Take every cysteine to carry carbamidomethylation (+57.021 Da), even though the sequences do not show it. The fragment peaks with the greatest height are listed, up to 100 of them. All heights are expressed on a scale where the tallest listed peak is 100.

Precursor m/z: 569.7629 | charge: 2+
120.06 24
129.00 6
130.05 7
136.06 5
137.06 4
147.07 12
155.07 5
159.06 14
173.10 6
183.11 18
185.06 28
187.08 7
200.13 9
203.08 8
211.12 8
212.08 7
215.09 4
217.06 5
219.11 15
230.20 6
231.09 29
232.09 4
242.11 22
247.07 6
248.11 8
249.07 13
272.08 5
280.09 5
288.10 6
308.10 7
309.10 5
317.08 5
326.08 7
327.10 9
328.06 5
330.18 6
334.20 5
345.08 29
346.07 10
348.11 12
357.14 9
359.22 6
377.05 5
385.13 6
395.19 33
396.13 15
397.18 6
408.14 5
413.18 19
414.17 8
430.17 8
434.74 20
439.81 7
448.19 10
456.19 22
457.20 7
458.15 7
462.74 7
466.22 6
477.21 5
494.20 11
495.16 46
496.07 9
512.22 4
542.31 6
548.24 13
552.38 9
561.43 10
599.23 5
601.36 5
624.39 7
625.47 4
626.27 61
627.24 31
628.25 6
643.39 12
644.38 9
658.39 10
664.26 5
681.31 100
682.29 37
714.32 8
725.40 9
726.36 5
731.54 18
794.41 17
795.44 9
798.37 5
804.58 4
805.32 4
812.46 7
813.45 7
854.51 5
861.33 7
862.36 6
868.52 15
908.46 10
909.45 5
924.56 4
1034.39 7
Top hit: DDNIWFYR(+10), probability 99%
Modified residues: a heavy SILAC label on R8 | Elemental formula: C47[13C]6H69N9[15N]4O15 | Calculated mass: 1137.5119 Da | Precursor error: -0.6 ppm | Share of listed intensity explained: 45% | Bonds covered: 7 of 7 | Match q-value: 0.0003 | Residues whose order the peaks leave open: none
Fragment annotation: 185.06 (y1), 348.11 (y2), 495.16 (y3), 681.31 (y4), 794.41 (y5), 908.46 (y6), 512.22 (y7 2+), 231.09 (b2), 345.08 (b3), 458.15 (b4), 330.18 (y2-H2O), 477.21 (y3-H2O), 664.26 (y4-NH3), 327.10 (b3-H2O), 626.27 (b5-H2O), 203.08 (a2), 317.08 (a3), 430.17 (a4), 120.06 (immonium F), 136.06 (immonium Y), 159.06 (immonium W), 496.07 (y3 13C), 627.24 (b5-H2O 13C), 682.29 (y4 13C), 795.44 (y5 13C), 909.45 (y6 13C)

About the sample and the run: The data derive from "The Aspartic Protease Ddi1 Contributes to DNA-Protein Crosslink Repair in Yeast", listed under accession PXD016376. Material from Saccharomyces cerevisiae was analysed. The digestion used trypsin. MS instrument: Orbitrap Fusion | fragmentation: HCD. Fragment tolerance: 0.5 m/z.